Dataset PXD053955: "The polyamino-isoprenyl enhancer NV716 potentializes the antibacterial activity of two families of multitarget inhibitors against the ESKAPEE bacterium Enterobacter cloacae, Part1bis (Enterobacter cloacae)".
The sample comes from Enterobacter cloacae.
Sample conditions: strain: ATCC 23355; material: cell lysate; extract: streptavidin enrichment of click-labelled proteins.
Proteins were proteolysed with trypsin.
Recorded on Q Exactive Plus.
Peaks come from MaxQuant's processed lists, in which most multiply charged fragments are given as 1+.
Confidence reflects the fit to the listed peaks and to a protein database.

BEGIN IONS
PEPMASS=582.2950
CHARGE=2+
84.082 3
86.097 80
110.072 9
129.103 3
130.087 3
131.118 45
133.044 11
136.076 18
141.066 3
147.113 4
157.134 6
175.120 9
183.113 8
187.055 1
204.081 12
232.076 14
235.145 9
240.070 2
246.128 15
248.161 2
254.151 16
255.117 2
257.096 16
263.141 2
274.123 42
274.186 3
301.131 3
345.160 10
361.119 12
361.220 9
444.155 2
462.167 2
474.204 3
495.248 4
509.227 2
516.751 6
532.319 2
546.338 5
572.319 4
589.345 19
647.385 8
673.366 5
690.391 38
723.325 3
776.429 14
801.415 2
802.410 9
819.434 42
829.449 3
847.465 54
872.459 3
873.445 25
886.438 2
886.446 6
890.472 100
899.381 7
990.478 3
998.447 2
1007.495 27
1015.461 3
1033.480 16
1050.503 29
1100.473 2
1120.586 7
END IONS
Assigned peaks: 86.097 [Imm-L/I], 133.044 [Imm-C(cam)], 175.120 [y1], 204.081 [internal C[Carbamidomethyl]A-CO], 232.076 [internal C[Carbamidomethyl]A], 246.128 [a2], 274.123 [b2], 274.186 [y2], 345.160 [b3], 361.119 [internal C[Carbamidomethyl]AE], 361.220 [y3], 462.167 [internal C[Carbamidomethyl]AET], 474.204 [b4], 516.751 [y9-H2O^2], 532.319 [y4], 572.319 [y5-NH3], 589.345 [y5], 673.366 [y6-NH3], 690.391 [y6], 802.410 [y7-NH3], 819.434 [y7], 872.459 [y8-H2O], 873.445 [y8-NH3], 890.472 [y8], 1033.480 [y9-NH3], 1050.503 [y9]
Best match: IC[Carbamidomethyl]AETGK[Carbamyl]SVR
Assignment confidence: 0.90
Modified residues: carbamidomethylation on C2 and carbamylation on K7
Formula: C46H82N16O17S
Monoisotopic mass: 1162.5765 Da
Matched intensity: 63%
Cleavages seen: 9 of 9
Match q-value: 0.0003
Stretches of unproven order: none